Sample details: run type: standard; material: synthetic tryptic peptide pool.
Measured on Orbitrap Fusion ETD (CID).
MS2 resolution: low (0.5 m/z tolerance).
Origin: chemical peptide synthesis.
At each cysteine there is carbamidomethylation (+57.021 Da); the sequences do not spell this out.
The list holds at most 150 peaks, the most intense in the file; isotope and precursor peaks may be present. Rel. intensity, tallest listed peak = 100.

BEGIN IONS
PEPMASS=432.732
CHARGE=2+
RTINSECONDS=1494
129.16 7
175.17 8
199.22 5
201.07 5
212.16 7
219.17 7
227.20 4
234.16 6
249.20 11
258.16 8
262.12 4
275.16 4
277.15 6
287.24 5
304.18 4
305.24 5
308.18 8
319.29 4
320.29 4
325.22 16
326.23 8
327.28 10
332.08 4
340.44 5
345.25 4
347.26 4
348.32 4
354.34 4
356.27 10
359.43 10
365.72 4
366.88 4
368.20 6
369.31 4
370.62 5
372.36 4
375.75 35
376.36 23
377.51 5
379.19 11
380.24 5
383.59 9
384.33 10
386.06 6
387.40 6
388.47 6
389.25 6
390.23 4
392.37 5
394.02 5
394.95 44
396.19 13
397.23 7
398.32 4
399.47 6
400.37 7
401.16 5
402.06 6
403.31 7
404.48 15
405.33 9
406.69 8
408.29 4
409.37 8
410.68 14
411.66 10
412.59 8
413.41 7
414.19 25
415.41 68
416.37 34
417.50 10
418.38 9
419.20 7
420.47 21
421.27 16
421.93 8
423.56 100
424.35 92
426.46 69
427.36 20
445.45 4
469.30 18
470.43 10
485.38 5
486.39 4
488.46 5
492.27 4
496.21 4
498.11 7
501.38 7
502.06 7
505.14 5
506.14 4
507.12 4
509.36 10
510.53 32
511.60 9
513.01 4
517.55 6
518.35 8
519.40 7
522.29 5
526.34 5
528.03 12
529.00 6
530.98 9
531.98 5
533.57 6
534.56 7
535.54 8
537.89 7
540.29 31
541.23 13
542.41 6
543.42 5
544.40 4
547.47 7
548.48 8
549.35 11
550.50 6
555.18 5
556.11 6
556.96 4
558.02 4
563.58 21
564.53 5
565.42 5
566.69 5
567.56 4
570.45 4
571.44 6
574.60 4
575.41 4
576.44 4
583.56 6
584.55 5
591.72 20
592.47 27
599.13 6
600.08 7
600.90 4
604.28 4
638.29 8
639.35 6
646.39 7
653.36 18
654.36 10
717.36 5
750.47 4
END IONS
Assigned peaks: 219.17 (y2); 356.27 (y3); 469.30 (y4); 540.29 (y5); 653.36 (y6); 327.28 (y6²⁺); 750.47 (y7); 375.75 (y7²⁺); 212.16 (b2); 325.22 (b3); 509.36 (b5); 646.39 (b6); 522.29 (y5-H2O); 308.18 (b3-NH3); 379.19 (b4-NH3); 492.27 (b5-NH3); 423.56 (parent-H2O²⁺); 541.23 (y5 iso1); 654.36 (y6 iso1)
Call: NPIALHAE (confidence 0.99)
Mods: none; Formula: C38H61N11O12; Monoisotopic mass: 863.4501 Da; Observed mass: 863.449 Da; Termini: one end was not made by the enzyme